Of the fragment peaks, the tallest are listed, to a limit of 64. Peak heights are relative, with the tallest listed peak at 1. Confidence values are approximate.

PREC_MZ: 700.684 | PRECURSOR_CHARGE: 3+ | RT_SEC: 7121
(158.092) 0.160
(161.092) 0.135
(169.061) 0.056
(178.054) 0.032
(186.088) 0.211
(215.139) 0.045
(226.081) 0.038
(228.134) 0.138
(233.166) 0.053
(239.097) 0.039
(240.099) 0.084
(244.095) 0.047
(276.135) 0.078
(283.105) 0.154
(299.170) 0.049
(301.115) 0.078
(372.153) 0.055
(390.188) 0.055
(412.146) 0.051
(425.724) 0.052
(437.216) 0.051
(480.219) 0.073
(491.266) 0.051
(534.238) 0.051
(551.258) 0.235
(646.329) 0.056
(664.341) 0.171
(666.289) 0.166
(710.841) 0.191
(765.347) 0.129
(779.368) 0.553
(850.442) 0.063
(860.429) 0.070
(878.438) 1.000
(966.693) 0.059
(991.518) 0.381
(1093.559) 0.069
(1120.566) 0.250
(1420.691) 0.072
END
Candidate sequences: {"M[Oxidation]KNKTC[Carbamidomethyl]VLVC[Carbamidomethyl]VSVFGGER": 0.90}
Calculated mass: 2099.0326 Da
Cleavages seen: 7 of 17
From protein: Isoform 3 of Cytochrome P450 26B1 (CYP26B1, Q9NR63-3)
Position in protein: 1-18
Observed mass: 2099.030 Da
Order not shown by the fragments: M1-K2, K4-C6, V9-C10, V11-S12, V13-R18
Marked peaks:
  158.09 y1-NH3
  244.10 internal-GGE
  276.14 b2
  390.19 b3
  425.72 y8^2
  646.33 y6-H2O
  664.34 y6
  779.37 b6
  850.44 y8
  860.43 b7-H2O
  878.44 b7
  991.52 b8

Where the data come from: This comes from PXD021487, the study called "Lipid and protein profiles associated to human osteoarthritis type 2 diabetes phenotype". This sample is of Homo sapiens origin. Cartilage proteins digested with trypsin; peptides trapped and separated on a PepMap C18 nano column (180 min acetonitrile gradient), Q Exactive positive mode DDA top-10; label-free quantification in Proteome Discoverer 2.2. Sample conditions: material: cartilage; clinical group: osteoarthritis. Protease: trypsin. Instrument: Q Exactive, HCD.